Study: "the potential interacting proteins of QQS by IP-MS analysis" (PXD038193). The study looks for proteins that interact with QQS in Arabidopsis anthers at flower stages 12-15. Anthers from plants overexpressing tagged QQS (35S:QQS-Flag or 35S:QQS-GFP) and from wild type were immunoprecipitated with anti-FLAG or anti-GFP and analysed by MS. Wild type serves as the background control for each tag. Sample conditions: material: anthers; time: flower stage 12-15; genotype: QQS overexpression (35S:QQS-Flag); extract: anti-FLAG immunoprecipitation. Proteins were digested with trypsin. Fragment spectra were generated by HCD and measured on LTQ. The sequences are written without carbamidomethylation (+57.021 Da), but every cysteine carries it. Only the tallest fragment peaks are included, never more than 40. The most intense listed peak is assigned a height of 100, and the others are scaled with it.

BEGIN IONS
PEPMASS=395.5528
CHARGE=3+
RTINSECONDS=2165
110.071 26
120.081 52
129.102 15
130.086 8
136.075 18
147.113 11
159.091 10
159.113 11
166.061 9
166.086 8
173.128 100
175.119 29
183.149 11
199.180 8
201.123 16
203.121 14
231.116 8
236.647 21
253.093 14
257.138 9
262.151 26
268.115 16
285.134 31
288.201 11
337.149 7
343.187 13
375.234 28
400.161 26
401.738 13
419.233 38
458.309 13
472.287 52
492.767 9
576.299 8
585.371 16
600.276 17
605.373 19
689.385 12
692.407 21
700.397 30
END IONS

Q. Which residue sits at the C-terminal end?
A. R = arginine.

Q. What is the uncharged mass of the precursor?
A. That works out to 1183.637 Da: (m/z − 1.00728) × 3.

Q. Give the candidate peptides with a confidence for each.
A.
- SIFHDLPISR, confident, 99%

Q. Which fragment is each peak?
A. 175.119 = y1+, 262.151 = y2+, 375.234 = y3+, 472.287 = y4+, 236.647 = y4++, 585.371 = y5+, 700.397 = y6+, 419.233 = y7++, 492.767 = y8++, 201.123 = b2+, 600.276 = b5+, 173.128 = a2+, 253.093 = int(HD), 257.138 = int(FH-CO), 285.134 = int(FH), 400.161 = int(FHD), 110.071 = imm. H, 120.081 = imm. F

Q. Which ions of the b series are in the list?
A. b2 and b5.

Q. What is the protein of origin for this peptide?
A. (thale cress) hypothetical protein (At3g20680, A0A384KMG1), residues 134 to 143.

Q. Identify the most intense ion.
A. What appears at m/z 173.128 is a2+, namely the first 2 residues (SI), charge 1+, minus CO.

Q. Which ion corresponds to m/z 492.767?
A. Peak at m/z 492.767, assigned y8++: the last 8 residues (FHDLPISR), charge 2+.